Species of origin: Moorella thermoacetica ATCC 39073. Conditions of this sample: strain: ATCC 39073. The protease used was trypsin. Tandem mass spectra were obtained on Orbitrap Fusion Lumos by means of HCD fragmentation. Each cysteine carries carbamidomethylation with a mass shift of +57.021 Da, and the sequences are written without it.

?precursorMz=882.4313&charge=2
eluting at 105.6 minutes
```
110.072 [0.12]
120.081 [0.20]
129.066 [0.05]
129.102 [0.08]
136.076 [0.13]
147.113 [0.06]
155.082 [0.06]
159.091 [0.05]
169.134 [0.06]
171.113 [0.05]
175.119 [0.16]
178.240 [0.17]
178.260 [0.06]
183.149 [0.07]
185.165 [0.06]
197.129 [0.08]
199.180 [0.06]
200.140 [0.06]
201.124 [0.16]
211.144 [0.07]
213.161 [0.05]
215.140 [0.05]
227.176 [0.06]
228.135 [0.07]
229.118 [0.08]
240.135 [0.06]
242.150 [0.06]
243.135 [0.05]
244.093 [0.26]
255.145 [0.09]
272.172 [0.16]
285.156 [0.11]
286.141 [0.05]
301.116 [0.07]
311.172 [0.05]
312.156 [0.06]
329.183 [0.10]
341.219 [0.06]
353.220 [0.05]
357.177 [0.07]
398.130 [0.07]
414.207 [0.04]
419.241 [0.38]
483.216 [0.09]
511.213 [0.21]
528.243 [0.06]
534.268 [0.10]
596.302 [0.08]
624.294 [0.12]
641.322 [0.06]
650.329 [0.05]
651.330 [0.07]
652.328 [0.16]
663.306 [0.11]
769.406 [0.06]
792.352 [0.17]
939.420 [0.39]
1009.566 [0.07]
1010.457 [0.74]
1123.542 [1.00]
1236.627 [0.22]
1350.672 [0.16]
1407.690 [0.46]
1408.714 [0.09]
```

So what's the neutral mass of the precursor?
1762.848 Da [(m/z − 1.00728) × 2].

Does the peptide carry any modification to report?
Modifications to report: none.

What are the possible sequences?
GADIGNILAFEEDFPR
Posterior probability: 0.99
Other candidates: -

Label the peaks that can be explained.
Imm-F at 120.081, b2 at 129.066, internal-IG at 171.113, y1 at 175.119, internal-IL-CO at 199.180, internal-NI-CO at 200.140, internal-DI-CO at 201.124, internal-IL at 227.176, internal-NI at 228.135, internal-DI at 229.118, b3 at 244.093, y2-NH3 at 255.145, y2 at 272.172, internal-IGN at 285.156, internal-DIG at 286.141, a4 at 329.183, internal-NIL at 341.219, b4 at 357.177, y3 at 419.241, b6-NH3 at 511.213, b6 at 528.243, y4 at 534.268, b7-NH3 at 624.294, b7 at 641.322, y5 at 663.306, y6 at 792.352, y7 at 939.420, y8 at 1010.457, y9 at 1123.542, y10 at 1236.627, y11 at 1350.672, y12 at 1407.690

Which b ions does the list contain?
b2, b3, b4, b6 and b7.

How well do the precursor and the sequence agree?
Error -2.6 ppm vs. calculated m/z 882.4336.

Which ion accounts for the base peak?
Assignment for m/z 1123.542: y9, i.e. the last 9 residues (LAFEEDFPR), charge 1+.